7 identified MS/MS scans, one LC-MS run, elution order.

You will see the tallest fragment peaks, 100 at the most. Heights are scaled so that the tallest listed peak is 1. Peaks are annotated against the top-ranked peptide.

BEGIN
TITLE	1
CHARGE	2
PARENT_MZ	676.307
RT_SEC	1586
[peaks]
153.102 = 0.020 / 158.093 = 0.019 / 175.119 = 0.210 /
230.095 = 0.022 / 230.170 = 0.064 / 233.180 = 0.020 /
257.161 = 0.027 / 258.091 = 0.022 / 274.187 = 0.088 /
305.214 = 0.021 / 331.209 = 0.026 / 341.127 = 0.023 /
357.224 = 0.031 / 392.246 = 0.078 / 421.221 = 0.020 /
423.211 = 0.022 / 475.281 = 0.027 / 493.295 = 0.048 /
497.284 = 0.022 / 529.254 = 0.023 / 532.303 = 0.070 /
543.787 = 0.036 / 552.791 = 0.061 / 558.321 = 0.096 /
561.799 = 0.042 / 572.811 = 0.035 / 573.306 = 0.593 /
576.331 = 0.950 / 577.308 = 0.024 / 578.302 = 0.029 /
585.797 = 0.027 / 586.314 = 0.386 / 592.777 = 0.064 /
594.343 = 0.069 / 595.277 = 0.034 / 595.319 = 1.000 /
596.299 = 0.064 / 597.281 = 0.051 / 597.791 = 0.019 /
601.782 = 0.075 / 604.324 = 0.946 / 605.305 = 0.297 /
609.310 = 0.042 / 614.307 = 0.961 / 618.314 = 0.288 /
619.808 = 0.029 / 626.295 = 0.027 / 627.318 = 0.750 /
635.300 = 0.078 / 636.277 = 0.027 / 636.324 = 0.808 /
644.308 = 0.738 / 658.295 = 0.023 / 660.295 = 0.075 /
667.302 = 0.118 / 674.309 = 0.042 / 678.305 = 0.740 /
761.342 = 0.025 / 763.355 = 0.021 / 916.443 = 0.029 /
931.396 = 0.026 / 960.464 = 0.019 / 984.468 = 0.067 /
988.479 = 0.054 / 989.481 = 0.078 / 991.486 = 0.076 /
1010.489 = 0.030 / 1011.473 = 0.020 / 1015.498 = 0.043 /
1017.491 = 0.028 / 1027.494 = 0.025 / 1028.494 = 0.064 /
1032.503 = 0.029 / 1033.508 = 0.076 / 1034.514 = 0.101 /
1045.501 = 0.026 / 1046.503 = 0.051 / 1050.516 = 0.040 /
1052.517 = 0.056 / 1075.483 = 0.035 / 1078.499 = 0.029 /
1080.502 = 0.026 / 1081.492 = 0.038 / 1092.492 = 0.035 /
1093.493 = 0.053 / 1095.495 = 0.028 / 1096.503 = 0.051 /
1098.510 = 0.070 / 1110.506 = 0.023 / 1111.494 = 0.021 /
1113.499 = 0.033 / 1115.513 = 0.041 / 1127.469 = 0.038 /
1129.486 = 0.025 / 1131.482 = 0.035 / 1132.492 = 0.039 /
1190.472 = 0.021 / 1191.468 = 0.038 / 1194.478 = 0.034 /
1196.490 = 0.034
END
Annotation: 175.119 y1, 274.187 y2, 421.221 y3, 678.305 y5, 392.246 b1, 493.295 b2, 674.309 b3, 931.396 b5, 158.093 y1-NH3, 257.161 y2-NH3, 357.224 y3-CH4SO, 614.307 y5-CH4SO, 761.342 y6-H3PO4, 475.281 b2-H2O, 576.331 b3-H3PO4, 1113.499 b7-CH4SO, 627.318 parent-H3PO4++, 644.308 parent-CH4SO++, 667.302 parent-H2O++, 305.214 tag ion
Ranking:
1. [TMTpro]-STT[Phospho]PC[Carbamidomethyl]M[Oxidation]VR (very strong)

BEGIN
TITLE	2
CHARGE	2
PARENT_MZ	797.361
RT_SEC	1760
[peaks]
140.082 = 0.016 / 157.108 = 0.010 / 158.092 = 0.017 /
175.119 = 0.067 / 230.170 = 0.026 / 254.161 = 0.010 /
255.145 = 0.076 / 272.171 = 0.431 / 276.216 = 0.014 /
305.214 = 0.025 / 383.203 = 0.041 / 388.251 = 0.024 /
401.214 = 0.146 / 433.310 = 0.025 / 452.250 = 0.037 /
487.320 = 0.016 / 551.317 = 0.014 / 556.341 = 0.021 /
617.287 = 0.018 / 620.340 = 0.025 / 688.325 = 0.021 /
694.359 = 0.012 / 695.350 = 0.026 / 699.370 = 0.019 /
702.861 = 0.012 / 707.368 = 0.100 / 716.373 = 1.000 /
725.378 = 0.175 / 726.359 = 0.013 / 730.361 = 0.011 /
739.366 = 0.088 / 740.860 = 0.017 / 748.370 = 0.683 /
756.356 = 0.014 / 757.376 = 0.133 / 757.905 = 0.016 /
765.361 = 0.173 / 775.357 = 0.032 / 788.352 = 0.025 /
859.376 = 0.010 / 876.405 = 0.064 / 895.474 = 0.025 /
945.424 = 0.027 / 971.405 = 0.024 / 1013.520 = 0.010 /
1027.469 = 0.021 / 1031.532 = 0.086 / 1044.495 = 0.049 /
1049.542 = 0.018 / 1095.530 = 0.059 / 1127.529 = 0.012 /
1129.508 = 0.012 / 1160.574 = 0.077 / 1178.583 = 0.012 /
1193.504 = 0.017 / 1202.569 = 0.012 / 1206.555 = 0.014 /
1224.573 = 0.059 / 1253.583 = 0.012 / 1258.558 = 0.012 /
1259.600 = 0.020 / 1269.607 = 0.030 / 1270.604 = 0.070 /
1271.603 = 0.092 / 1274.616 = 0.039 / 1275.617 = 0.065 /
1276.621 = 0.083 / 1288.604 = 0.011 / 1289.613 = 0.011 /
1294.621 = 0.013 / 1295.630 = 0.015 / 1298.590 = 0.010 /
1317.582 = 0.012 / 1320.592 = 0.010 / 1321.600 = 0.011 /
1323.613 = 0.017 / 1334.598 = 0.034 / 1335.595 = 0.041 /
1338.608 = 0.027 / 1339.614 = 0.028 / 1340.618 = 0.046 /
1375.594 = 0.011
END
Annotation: 175.119 y1, 272.171 y2, 401.214 y3, 617.287 y5, 688.325 y6, 775.357 y7, 876.405 y8, 452.250 b1, 551.317 b2, 1193.504 b8, 157.108 y1-H2O, 158.092 y1-NH3, 254.161 y2-H2O, 255.145 y2-NH3, 383.203 y3-H2O, 859.376 y8-NH3, 945.424 y9-H3PO4, 1044.495 y10-H3PO4, 487.320 b2-CH4SO, 620.340 b3-H3PO4, 1095.530 b8-H3PO4, 1129.508 b8-CH4SO, 1224.573 b9-H3PO4, 1258.558 b9-CH4SO, 748.370 parent-H3PO4++, 765.361 parent-CH4SO++, 788.352 parent-H2O++, 305.214 tag ion
Ranking:
1. [TMTpro]-M[Oxidation]VS[Phospho]TSATDEPR (very strong)

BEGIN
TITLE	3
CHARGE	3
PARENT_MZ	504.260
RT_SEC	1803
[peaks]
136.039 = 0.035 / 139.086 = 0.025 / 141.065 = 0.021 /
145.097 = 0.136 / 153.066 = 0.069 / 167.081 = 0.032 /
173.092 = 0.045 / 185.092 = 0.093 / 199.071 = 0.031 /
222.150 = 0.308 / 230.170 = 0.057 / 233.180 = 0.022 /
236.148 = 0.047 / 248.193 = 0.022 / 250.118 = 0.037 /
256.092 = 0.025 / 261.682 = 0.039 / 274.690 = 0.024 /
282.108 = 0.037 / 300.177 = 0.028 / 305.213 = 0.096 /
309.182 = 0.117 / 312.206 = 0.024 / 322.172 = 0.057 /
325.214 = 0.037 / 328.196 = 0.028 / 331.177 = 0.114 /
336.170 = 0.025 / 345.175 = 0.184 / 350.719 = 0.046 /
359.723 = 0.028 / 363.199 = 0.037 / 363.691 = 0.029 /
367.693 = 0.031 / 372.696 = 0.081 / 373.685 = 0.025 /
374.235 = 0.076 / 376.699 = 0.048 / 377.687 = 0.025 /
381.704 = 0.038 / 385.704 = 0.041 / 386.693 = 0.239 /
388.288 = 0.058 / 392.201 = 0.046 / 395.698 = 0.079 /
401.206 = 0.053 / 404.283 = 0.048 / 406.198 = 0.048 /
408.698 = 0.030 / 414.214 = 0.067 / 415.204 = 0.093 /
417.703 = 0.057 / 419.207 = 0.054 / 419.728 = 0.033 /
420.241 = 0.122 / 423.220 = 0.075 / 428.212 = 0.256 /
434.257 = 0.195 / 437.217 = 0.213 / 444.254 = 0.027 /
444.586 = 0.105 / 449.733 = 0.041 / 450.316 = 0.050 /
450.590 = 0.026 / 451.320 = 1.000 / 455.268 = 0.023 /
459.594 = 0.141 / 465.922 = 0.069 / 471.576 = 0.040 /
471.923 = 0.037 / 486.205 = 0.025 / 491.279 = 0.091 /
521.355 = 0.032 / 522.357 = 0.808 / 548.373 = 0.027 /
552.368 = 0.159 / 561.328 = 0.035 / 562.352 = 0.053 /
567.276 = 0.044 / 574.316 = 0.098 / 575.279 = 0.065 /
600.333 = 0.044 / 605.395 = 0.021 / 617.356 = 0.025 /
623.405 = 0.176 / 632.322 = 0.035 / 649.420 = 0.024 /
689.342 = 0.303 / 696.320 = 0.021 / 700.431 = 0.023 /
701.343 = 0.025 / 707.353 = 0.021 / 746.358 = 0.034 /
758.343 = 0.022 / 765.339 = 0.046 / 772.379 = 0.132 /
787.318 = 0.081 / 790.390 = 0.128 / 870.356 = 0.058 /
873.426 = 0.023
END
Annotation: 451.320 y1, 522.357 y2, 261.682 y2++, 623.405 y3, 312.206 y3++, 420.241 y5++, 434.257 b1, 491.279 b2, 787.318 b4, 605.395 y3-H2O, 574.316 b3-H3PO4, 689.342 b4-H3PO4, 790.390 b5-H3PO4, 870.356 b5-H2O, 305.213 tag ion
Ranking:
1. [TMTpro]-EGT[Phospho]DTTAK[TMTpro] (very strong)

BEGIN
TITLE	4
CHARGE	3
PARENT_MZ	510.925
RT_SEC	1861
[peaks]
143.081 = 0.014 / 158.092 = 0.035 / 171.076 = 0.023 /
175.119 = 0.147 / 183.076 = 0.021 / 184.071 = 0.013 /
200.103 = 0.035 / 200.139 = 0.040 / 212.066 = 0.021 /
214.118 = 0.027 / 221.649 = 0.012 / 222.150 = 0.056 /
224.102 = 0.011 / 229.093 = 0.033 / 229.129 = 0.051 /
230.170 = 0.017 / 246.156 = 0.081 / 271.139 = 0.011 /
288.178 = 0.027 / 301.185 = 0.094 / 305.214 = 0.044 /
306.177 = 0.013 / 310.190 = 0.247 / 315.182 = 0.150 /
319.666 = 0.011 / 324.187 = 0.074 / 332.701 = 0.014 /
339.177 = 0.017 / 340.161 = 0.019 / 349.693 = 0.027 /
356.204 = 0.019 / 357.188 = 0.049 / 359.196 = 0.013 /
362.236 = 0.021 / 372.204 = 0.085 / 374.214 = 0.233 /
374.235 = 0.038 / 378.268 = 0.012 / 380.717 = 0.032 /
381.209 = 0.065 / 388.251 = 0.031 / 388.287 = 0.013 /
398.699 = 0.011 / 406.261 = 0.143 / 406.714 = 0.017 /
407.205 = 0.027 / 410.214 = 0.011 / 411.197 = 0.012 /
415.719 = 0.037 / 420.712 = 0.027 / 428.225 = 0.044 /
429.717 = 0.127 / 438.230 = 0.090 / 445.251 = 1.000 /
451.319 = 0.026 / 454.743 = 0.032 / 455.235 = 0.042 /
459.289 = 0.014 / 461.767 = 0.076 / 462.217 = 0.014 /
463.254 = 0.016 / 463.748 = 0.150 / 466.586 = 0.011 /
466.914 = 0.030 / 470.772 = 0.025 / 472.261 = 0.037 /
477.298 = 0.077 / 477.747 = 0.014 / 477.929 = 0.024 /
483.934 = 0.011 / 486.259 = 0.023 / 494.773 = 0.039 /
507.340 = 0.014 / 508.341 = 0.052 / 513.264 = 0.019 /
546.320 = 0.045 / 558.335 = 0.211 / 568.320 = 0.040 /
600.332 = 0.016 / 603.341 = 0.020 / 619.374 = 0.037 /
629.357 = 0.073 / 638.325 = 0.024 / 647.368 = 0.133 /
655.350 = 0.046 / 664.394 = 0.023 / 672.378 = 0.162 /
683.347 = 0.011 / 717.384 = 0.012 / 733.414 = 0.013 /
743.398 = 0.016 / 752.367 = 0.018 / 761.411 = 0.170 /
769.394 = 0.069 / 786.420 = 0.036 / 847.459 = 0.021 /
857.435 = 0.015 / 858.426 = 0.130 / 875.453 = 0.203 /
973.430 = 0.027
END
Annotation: 175.119 y1, 246.156 y2, 374.214 y3, 445.251 y4, 558.335 y5, 672.378 y6, 786.420 y7, 406.261 b1, 477.298 b2, 973.430 b6, 158.092 y1-NH3, 229.129 y2-NH3, 356.204 y3-H2O, 357.188 y3-NH3, 428.225 y4-NH3, 655.350 y6-NH3, 769.394 y7-NH3, 459.289 b2-H2O, 546.320 b3-H3PO4, 647.368 b4-H3PO4, 761.411 b5-H3PO4, 875.453 b6-H3PO4, 378.268 a1, 200.103 int AQ, 229.093 int NN, 271.139 int AQA, 305.214 tag ion
Ranking:
1. [TMTpro]-TAS[Phospho]TNNIAQAR (strong)
2. [TMTpro]-TAST[Phospho]NNIAQAR (very weak)

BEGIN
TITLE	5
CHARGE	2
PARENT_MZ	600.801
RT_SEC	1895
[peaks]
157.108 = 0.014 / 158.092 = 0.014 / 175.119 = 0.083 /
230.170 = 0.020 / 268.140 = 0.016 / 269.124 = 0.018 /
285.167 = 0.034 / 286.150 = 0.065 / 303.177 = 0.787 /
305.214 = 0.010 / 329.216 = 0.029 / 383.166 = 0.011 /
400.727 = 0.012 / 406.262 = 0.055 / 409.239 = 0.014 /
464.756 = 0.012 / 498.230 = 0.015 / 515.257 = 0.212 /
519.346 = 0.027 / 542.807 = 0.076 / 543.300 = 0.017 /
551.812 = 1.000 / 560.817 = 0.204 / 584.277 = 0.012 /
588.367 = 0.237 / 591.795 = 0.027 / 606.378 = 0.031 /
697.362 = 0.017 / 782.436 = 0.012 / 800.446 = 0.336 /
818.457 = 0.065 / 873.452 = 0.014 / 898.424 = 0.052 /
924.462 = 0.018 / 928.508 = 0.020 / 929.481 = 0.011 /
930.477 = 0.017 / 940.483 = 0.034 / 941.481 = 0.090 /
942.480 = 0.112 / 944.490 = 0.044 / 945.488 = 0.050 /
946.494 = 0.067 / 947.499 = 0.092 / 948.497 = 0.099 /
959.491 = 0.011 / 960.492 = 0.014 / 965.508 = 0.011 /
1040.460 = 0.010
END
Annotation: 175.119 y1, 303.177 y2, 515.257 y4, 406.262 b1, 519.346 b2, 898.424 b5, 157.108 y1-H2O, 158.092 y1-NH3, 285.167 y2-H2O, 286.150 y2-NH3, 498.230 y4-NH3, 584.277 y5-H3PO4, 697.362 y6-H3PO4, 588.367 b3-H3PO4, 800.446 b5-H3PO4, 928.508 b6-H3PO4, 551.812 parent-H3PO4++, 591.795 parent-H2O++, 305.214 tag ion
Ranking:
1. [TMTpro]-TLS[Phospho]PDQR (very strong)

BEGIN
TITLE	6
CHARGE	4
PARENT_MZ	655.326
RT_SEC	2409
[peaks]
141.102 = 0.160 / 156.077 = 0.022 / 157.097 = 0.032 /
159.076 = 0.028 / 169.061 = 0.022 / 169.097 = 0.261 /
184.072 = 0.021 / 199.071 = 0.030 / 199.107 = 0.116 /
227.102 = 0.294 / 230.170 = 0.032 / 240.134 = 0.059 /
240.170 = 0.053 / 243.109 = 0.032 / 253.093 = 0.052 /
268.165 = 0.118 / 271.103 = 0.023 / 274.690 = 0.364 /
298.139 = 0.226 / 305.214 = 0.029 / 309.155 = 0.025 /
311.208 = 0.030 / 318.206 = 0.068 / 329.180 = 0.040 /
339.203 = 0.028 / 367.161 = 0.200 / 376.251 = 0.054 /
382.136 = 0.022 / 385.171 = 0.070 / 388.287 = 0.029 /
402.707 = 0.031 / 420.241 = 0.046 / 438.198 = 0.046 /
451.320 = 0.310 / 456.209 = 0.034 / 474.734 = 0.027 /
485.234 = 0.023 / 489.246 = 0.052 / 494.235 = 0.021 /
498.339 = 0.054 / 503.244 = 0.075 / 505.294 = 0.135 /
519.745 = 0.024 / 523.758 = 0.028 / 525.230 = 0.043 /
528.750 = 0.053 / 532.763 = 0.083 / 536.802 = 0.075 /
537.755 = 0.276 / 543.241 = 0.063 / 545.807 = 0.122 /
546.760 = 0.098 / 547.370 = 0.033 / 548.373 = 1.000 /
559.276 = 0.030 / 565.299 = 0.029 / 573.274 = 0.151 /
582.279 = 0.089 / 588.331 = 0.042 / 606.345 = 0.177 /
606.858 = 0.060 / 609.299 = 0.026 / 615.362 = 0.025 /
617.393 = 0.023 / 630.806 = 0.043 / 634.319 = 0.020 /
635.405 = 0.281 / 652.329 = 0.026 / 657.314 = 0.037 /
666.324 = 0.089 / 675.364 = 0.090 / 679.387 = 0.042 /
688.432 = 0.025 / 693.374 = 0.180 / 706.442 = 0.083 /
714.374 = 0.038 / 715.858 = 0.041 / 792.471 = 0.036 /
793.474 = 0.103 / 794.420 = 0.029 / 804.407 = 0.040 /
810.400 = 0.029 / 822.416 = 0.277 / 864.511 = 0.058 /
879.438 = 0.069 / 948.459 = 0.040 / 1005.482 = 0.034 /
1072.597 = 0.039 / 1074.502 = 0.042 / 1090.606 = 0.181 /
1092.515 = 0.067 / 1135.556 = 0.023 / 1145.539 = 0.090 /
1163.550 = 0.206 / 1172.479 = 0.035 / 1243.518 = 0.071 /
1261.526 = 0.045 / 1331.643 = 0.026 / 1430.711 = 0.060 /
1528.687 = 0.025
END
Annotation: 451.320 y1, 548.373 y2, 274.690 y2++, 635.405 y3, 318.206 y3++, 706.442 y4, 793.474 y5, 864.511 y6, 1090.606 y8, 545.807 y8++, 679.387 y11++, 376.251 b1, 505.294 b2, 606.345 b3, 693.374 b4, 822.416 b5, 879.438 b6, 1261.526 b10, 1528.687 b13, 617.393 y3-H2O, 688.432 y4-H2O, 1072.597 y8-H2O, 536.802 y8-H2O++, 588.331 b3-H2O, 675.364 b4-H2O, 804.407 b5-H2O, 948.459 b7-H3PO4, 1005.482 b8-H3PO4, 1092.515 b9-H3PO4, 1172.479 b9-H2O, 1163.550 b10-H3PO4, 1243.518 b10-H2O, 1331.643 b12-H3PO4, 1430.711 b13-H3PO4, 794.420 a5, 141.102 int AP-CO, 159.076 int SA, 169.097 int AP, 199.107 int PE-CO, 227.102 int PE, 240.134 int APA, 268.165 int PAV, 298.139 int PEA, 339.203 int APAV, 385.171 int PEAS, 456.209 int PEASA, 543.241 int PEASAS, 565.299 int PAVPEA, 305.214 tag ion
Ranking:
1. [TMTpro]-AETSEGS[Phospho]GSAPAVPEASASPK[TMTpro] (very strong)

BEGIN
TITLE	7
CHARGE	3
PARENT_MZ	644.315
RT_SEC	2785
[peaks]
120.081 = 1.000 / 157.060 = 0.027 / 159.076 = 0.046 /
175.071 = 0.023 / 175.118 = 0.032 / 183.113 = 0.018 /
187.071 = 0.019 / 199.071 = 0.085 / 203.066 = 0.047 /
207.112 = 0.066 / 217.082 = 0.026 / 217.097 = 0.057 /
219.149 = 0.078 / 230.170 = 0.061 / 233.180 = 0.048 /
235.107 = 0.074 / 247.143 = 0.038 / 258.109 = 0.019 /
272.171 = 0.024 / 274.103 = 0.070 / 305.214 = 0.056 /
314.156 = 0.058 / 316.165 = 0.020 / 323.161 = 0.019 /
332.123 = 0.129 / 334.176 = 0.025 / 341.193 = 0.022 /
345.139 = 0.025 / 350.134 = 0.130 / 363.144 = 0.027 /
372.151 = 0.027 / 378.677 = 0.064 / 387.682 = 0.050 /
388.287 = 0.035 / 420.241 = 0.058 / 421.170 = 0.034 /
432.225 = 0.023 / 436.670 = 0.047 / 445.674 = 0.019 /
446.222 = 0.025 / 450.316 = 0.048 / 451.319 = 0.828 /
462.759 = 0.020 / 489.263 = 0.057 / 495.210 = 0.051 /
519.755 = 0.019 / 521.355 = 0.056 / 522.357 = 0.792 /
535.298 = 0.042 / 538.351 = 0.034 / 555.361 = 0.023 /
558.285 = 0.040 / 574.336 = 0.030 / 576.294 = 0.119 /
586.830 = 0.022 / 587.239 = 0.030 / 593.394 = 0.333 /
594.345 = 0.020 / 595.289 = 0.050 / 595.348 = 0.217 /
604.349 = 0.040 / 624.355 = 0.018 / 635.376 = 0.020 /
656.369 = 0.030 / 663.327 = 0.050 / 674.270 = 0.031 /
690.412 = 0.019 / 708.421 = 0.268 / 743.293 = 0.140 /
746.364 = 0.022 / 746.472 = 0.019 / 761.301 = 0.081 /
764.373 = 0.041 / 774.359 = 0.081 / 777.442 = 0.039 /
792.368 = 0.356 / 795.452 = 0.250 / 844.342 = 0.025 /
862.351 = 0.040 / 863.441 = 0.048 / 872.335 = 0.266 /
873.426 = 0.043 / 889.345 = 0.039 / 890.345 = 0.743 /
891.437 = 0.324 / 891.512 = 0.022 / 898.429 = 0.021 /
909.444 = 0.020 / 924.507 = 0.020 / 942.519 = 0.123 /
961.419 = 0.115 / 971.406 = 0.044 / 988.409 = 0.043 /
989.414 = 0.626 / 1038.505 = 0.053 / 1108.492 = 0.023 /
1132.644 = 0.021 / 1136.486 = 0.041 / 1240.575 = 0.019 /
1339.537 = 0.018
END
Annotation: 451.319 y1, 522.357 y2, 593.394 y3, 708.421 y4, 795.452 y5, 942.519 y6, 420.241 b1, 587.239 b2, 674.270 b3, 761.301 b4, 890.345 b5, 989.414 b6, 1136.486 b7, 690.412 y4-H2O, 777.442 y5-H2O, 924.507 y6-H2O, 462.759 y6-H2O++, 489.263 b2-H3PO4, 576.294 b3-H3PO4, 663.327 b4-H3PO4, 743.293 b4-H2O, 792.368 b5-H3PO4, 872.335 b5-H2O, 891.437 b6-H3PO4, 971.406 b6-H2O, 1038.505 b7-H3PO4, 1240.575 b9-H3PO4, 862.351 a5, 961.419 a6, 1108.492 a7, 157.060 int SS-H2O, 159.076 int DA-CO, 175.071 int SS, 187.071 int DA, 199.071 int SE-H2O, 203.066 int SD, 207.112 int FS-CO, 217.082 int SE, 217.097 int FS-H2O, 219.149 int VF-CO, 235.107 int FS, 247.143 int VF, 258.109 int DAA, 274.103 int SDA, 316.165 int VFS-H2O, 332.123 int FSD-H2O, 334.176 int VFS, 345.139 int SDAA, 350.134 int FSD, 421.170 int FSDA, 120.081 immonium F, 305.214 tag ion
Ranking:
1. [TMTpro]-DS[Phospho]SSEVFSDAAK[TMTpro] (very strong)

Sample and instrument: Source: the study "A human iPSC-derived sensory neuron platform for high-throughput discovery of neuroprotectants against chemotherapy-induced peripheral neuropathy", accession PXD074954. Species sampled: Homo sapiens. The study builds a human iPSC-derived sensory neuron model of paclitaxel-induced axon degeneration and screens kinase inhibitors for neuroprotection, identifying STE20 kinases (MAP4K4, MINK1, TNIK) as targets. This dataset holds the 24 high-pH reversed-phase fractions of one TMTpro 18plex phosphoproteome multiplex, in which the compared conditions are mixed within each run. Sample details: run type: fraction series; extract: Fe-NTA phosphopeptide enrichment; fraction: 9. Cleavage enzyme: trypsin. Acquisition details: instrument Orbitrap Ascend, fragmentation HCD.